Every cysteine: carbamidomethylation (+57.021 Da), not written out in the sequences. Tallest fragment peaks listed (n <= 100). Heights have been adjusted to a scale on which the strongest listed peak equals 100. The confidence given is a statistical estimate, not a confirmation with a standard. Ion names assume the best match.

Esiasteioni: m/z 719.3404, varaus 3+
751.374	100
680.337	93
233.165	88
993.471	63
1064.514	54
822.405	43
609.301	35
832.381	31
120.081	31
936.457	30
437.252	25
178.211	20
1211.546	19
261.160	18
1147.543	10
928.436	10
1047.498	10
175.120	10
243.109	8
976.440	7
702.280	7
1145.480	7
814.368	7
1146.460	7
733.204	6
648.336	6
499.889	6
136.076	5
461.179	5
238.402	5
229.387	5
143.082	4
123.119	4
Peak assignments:
  175.120 y1+ +R
  437.252 y3+ +VY
  609.301 y5+ +GD
  680.337 y6+ +A
  751.374 y7+ +A
  822.405 y8+ +A
  936.457 y9+ +N
  993.471 y10+ +G
  1064.514 y11+ +A
  1211.546 y12+ +M(+15.99)
  261.160 b2+ +FI
  832.381 b8+
  976.440 y10-NH3+
  1047.498 y11-NH3+
  1147.543 y12-CH4SO+
  702.280 b7-NH3+
  814.368 b8-H2O+
  928.436 b9-NH3+
  233.165 a2+
  143.082 int. AA
  243.109 int. AGN
  120.081 immonium F
  136.076 immonium Y
Possible peptides: {"FIDDGGNLLM(+15.99)AGNAAAGDVYR": "99%"}
Calculated monoisotopic mass: 2155.0004 Da | Intensity explained: 91% | Backbone bonds with an ion: 12 of 20 | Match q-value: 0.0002 | Residues whose order the peaks leave open: F1-I2, D3-L8, G17-D18, V19-Y20

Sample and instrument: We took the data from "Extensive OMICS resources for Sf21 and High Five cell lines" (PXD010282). Species in the dataset: Spodoptera frugiperda and Trichoplusia ni. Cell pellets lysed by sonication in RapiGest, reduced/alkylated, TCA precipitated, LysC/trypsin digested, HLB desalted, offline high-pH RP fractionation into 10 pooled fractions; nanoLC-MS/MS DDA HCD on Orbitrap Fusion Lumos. Sample details: strain: High Five; material: cells; extract: tryptic peptides, high pH reversed-phase prefractionated; method: MaxQuant Andromeda peak list, HCD FTMS. The proteins had been digested by trypsin. The software merged each recognised isotope cluster into one peak at charge 1.